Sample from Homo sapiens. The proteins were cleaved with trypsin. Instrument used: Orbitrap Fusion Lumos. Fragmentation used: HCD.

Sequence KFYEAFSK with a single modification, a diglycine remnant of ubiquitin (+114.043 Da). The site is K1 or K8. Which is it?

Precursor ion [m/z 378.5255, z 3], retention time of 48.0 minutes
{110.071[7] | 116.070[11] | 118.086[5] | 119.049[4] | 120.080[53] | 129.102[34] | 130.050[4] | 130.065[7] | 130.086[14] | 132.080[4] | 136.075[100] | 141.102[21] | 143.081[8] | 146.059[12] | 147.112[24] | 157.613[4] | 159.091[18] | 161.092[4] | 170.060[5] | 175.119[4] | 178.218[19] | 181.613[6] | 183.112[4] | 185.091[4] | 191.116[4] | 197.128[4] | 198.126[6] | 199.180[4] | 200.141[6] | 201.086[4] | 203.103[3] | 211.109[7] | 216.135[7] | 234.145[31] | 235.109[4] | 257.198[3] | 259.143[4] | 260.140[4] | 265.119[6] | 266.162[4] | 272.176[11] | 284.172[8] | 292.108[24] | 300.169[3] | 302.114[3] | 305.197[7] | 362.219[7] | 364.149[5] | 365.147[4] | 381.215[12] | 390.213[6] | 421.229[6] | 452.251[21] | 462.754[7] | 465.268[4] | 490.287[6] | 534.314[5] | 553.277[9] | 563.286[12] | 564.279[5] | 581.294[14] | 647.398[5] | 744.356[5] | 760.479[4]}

The modification resides on K1; written in full, K(+114.04)FYEAFSK. The evidence from y1 at 147.112, y2 at 234.145 and y4 at 452.251 fits K1 and not K8.

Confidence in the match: very high, 99%
Fragment annotation: 147.112 is y1, 234.145 is y2, 381.215 is y3, 452.251 is y4, 581.294 is y5, 744.356 is y6, 390.213 is b2, 553.277 is b3, 129.102 is y1-18, 130.086 is y1-17, 216.135 is y2-18, 563.286 is y5-18, 362.219 is a2, 201.086 is internal EA, 235.109 is internal FS, 364.149 is internal YEA, 120.080 is imm. F, 136.075 is imm. Y